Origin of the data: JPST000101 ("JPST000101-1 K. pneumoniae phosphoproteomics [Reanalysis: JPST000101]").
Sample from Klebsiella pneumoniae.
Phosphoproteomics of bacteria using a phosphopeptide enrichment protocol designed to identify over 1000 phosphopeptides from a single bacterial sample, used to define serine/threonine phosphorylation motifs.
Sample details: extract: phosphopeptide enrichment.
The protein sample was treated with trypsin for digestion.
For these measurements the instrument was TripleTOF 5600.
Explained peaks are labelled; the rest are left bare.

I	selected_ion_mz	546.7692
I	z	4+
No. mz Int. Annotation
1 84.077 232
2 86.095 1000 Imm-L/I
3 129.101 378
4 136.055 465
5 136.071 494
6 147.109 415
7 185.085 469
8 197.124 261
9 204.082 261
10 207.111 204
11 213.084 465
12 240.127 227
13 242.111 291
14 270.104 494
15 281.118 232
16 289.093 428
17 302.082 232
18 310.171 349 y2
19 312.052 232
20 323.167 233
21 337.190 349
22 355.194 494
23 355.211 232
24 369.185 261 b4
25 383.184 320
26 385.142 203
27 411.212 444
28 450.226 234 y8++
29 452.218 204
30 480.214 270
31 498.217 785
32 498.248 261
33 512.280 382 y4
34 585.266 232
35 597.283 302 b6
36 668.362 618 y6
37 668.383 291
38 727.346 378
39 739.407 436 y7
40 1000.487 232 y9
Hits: {"VPDGLDSAAASSITC[+57.0215]AGVTTYK": "fairly high"}
Molecular formula: C92H150N24O35S | Monoisotopic mass: 2183.0416 Da | Error: +2.8 ppm | Explained intensity: 27% | Cleavages seen: 8 of 21 | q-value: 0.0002 | Precursor neutral mass: 2183.048 Da | Residues the ladder does not order: V1-G4, L5-D6, S7-I13, G17-V18, Y21-K22